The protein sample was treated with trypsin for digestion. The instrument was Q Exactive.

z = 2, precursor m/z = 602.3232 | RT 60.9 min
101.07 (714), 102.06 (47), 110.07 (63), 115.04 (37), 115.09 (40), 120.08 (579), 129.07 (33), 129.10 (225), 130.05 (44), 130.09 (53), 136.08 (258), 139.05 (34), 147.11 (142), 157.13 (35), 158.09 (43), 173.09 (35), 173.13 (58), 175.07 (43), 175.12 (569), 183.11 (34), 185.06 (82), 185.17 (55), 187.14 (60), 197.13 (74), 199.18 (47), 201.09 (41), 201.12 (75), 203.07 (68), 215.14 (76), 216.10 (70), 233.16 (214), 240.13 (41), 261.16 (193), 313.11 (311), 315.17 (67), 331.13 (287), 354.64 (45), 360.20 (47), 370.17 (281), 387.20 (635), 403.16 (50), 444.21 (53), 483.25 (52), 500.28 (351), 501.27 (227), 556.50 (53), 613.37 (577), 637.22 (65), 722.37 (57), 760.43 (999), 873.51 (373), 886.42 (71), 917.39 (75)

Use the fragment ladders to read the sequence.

From precursor m/z 602.3232 and charge 2+, the neutral mass comes to 1202.632 Da.

y series | from C-terminus | start H2O + H+ (19.018):
y1 175.12: +156.10 = R
y3 387.20: +212.08 = maybe D + P; order not shown
y4 500.28: +113.08 = L/I
y5 613.37: +113.09 = L/I
y6 760.43: +147.06 = F
y7 873.51: +113.08 = L/I
Delta (MH+ - last y): 330.13 = residues left unassigned

Reading the b ions from the N-terminus, with a proton (1.007) as the start:
b2 203.07: +202.06 = maybe A + M, or D + S; order not shown
b3 331.13: +128.06 = Q
b4 444.21: +113.08 = L/I

From these steps alone: <202.06>QLFLL<212.08>R. I and L are not distinguished.

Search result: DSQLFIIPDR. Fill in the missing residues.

202.06 Da is DS, whose residues add up to 202.059.
212.08 Da is PD, whose residues add up to 212.080.
Its calculated mass is 1202.630 Da, and the precursor gives 1202.632.

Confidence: 99%
Fragment assignments: imm F at 120.08, y1-NH3+ at 158.09, a2+ at 175.07, y1+ at 175.12, b2-H2O+ at 185.06, b2+ at 203.07, int SQ at 216.10, int LF-CO at 233.16, int LF at 261.16, b3-H2O+ at 313.11, b3+ at 331.13, y3-NH3+ at 370.17, y3+ at 387.20, b4+ at 444.21, y4-NH3+ at 483.25, y4+ at 500.28, y5+ at 613.37, y6+ at 760.43, y7+ at 873.51